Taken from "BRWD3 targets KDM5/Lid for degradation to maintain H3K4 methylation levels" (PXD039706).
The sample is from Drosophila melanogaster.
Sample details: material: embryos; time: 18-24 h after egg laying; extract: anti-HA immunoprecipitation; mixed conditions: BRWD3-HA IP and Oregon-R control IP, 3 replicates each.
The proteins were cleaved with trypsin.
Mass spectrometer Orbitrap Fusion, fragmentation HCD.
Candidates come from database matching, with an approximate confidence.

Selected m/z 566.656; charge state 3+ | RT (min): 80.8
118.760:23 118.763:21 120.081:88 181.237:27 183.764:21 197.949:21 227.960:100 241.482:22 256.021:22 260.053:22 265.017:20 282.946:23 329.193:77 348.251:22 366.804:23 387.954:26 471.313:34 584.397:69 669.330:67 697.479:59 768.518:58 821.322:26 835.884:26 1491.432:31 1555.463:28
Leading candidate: [TMT6plex]-IQLLAFNPAGDGPR
Probability: 0.90
PTMs: a TMT 6/10/11-plex tag on the N-terminus
Formula: C74[13C]4H125N20[15N]O21
Bonds covered: 6 of 13
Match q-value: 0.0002
Order not fixed by the main ion series: I1-Q2, F6-N7, P8-D11, G12-R14
Assignments:
mz,ion
120.081,immonium F
329.193,y3
471.313,b2
584.397,b3
669.330,y7
697.479,b4
768.518,b5